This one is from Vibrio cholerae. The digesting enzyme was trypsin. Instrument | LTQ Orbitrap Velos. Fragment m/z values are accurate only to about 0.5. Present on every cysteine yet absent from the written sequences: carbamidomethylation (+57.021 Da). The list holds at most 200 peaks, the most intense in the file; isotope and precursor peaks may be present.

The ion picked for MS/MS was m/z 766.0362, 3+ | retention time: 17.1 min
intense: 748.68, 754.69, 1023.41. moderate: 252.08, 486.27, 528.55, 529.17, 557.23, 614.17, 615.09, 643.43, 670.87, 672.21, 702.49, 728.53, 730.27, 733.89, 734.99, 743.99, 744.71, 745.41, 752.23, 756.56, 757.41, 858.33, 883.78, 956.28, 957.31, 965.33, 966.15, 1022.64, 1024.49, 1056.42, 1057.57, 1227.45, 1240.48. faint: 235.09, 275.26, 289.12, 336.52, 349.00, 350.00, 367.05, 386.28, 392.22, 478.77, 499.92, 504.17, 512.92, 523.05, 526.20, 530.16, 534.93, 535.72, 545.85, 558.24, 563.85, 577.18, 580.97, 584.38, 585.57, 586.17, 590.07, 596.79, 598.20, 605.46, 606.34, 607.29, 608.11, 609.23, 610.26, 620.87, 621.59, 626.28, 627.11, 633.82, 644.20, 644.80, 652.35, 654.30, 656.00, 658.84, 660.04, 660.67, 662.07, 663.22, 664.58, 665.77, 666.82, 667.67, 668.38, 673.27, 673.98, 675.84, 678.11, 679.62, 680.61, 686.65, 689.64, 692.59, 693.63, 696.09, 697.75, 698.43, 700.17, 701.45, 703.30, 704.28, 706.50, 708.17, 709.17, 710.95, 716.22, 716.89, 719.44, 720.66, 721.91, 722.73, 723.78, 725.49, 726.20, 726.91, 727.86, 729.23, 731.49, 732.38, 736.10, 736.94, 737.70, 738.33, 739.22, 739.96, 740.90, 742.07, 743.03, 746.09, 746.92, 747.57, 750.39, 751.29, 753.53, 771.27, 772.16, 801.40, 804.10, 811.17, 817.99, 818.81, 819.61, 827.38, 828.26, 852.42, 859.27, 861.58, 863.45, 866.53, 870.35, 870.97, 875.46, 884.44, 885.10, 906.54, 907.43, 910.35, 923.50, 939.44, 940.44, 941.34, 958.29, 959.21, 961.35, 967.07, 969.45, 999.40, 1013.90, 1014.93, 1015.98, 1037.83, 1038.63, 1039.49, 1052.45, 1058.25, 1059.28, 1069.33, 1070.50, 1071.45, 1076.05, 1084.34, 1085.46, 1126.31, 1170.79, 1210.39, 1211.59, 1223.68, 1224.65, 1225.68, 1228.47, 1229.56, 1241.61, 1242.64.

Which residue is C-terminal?
Lysine (K)

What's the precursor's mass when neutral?
From (m/z − 1.00728) × 3 we get 2295.087 Da.

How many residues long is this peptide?
It has 21 residues.

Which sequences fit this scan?
NHDYLQGQIGNPTGEDAPNKK
Est. probability: 0.99

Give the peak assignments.
* 754.69 = y15-H2O 2+ or y15-NH3 2+
* 748.68 = b14 2+
* 1023.41 = y19 2+
* 965.33 = y18 2+
* 557.23 = y5
* 1056.42 = y10
* 528.55 = y10 2+
* 614.17 = y12 2+
* 1227.45 = y12
* 672.21 = y6
* 1240.48 = b11
* 1057.57 = y10 iso1
* 956.28 = b8
* 486.27 = y4
* 858.33 = y8
* 252.08 = b2
* 1069.33 = b9
* 828.26 = b7
* 1241.61 = b11 iso1
* 673.27 = y6 iso1
* 1070.50 = b9 iso1
* 1228.47 = y12 iso1
* 558.24 = y5 iso1

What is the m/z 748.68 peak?
Ion: b14 2+. m/z: 748.68. Corresponds to the first 14 residues (NHDYLQGQIGNPTG), charge 2+.